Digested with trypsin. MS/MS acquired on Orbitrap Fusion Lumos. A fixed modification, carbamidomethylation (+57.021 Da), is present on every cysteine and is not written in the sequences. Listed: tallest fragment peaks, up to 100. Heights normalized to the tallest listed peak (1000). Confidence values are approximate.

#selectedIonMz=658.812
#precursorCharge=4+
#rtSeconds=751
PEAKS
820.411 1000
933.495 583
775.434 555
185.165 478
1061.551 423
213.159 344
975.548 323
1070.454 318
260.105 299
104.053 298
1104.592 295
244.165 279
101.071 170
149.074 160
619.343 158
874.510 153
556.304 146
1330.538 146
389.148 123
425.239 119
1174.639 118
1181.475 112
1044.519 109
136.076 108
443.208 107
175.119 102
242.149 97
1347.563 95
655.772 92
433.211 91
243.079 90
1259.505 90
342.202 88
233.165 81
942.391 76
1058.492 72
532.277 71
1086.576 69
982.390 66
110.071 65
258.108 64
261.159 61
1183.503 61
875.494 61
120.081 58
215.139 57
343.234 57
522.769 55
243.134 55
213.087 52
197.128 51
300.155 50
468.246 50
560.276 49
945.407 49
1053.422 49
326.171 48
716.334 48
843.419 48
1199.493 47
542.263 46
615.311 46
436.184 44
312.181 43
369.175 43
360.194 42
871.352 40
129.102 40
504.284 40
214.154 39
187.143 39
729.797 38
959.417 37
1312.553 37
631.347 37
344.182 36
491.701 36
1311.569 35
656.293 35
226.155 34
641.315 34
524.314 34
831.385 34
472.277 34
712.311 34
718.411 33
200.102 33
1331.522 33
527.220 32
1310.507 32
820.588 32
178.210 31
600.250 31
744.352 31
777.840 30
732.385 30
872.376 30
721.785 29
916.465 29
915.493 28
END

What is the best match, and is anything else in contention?
MQEPSAHTFDDAQLQIYTLMHR
Chance of being right: 0.99

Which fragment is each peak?
175.12 y1
312.18 y2
556.30 y4
820.41 y6
933.50 y7
1061.55 y8
1174.64 y9
260.11 b2
389.15 b3
1259.51 b11
1330.54 b12
729.80 b13^2
915.49 y7-H2O
916.47 y7-NH3
1044.52 y8-NH3
522.77 y8-NH3^2
243.08 b2-NH3
777.84 b14-NH3^2
101.07 Imm-Q
104.05 Imm-M
110.07 Imm-H
120.08 Imm-F
136.08 Imm-Y

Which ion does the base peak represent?
m/z 820.411 is due to y6, that is, the last 6 residues (YTLMHR), charge 1+.

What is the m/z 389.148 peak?
At m/z 389.148 the ion is b3, which denotes the first 3 residues (MQE), charge 1+.

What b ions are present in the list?
b2, b3, b11, b12 and b13.

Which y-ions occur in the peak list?
y1, y2, y4, y6, y7, y8 and y9.